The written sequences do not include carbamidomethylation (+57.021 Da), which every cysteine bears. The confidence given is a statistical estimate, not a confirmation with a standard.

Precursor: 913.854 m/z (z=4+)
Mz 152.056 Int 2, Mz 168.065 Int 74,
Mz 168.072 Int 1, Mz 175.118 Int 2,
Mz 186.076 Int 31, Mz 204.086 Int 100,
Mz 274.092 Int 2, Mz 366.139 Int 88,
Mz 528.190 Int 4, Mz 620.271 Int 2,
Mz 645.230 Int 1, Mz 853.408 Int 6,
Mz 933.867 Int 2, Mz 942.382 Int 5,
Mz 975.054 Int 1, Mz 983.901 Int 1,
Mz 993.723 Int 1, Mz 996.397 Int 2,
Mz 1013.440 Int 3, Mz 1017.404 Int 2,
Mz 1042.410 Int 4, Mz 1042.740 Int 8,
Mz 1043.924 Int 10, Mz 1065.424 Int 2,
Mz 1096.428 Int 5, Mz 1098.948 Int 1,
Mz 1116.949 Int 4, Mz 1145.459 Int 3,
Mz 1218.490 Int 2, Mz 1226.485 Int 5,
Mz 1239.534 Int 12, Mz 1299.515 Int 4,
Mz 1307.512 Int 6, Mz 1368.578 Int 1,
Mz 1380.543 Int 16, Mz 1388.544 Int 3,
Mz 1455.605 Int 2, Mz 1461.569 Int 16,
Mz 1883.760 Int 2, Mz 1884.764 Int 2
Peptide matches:
* GPN[+1768.6395]CSEPECPGNCHLR (90%)
PTMs: an N-glycan of composition HexNAc4Hex5Fuc1 on N3 | Chemical formula: C141H226N30O76S3 | Calculated monoisotopic mass: 3651.3904 Da | Matched intensity: 84% | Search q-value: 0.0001 | Precursor neutral mass: 3651.387 Da | Order not shown by the fragments: G1-C4, P7-E8, P10-L15
Identified fragments:
m/z 168.07: oxonium HexNAc-2H2O
m/z 175.12: y1
m/z 186.08: oxonium HexNAc-H2O
m/z 204.09: oxonium HexNAc
m/z 366.14: oxonium HexHexNAc
m/z 528.19: oxonium Hex2HexNAc
m/z 620.27: y10²⁺
m/z 645.23: b6
m/z 853.41: y7
m/z 942.38: Y0²⁺
m/z 1013.44: y8
m/z 1043.92: Y1²⁺
m/z 1116.95: Y1+Fuc²⁺
m/z 1145.46: Y2²⁺
m/z 1218.49: Y2+Fuc²⁺
m/z 1226.49: Y3²⁺
m/z 1239.53: y10
m/z 1307.51: Y4²⁺
m/z 1368.58: y11
m/z 1388.54: Y5²⁺
m/z 1455.61: y12
m/z 1883.76: Y0
m/z 1884.76: Y0 13C

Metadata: Protease: trypsin. For these spectra the fragmentation method was HCD.